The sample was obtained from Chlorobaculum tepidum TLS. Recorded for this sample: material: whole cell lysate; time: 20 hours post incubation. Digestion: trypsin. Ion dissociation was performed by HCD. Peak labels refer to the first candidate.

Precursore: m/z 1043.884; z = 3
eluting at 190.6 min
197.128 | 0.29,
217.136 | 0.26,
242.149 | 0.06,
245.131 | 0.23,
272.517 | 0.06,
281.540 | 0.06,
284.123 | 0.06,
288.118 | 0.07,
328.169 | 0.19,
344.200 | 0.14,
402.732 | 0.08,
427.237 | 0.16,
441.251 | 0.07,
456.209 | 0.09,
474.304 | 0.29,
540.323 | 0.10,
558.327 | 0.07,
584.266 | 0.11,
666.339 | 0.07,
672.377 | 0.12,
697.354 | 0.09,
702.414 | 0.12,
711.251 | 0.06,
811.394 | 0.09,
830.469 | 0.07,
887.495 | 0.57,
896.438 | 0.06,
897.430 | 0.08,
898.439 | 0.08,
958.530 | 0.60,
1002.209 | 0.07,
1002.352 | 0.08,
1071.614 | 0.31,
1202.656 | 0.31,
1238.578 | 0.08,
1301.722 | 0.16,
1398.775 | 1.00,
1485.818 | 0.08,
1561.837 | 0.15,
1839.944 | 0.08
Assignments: 474.304 [y4]; 702.414 [y6 +ID]; 830.469 [y7 +Q]; 887.495 [y8 +G]; 958.530 [y9 +A]; 1071.614 [y10 +I]; 1202.656 [y11 +M]; 1301.722 [y12 +V]; 1398.775 [y13 +P]; 1561.837 [y14 +Y]; 245.131 [b2 +MI]; 344.200 [b3 +V]; 558.327 [b5 +TI]; 672.377 [b6 +N]; 427.237 [b4-H2O]; 540.323 [b5-H2O]; 217.136 [a2]; 197.128 [int. PV]; 242.149 [int. QL]; 288.118 [int. TGE]; 328.169 [int. PVM]; 441.251 [int. PVMI]; 456.209 [int. PATGE]; 584.266 [int. PATGEQ]
Hits:
  MIVTINPATGEQLAEYPVMIAGQIDSVLR | 0.99
Monoisotopic mass: 3128.6250 Da; Backbone bonds with an ion: 14 of 28; From protein: Aldehyde dehydrogenase family protein (CT1573, Q8KC53); Location: 1-29; Protein's organism: Chlorobaculum tepidum; Neutral mass: 3128.630 Da; Residues the ladder does not order: M1-I2, T4-I5, P7-E15, I24-D25, S26-R29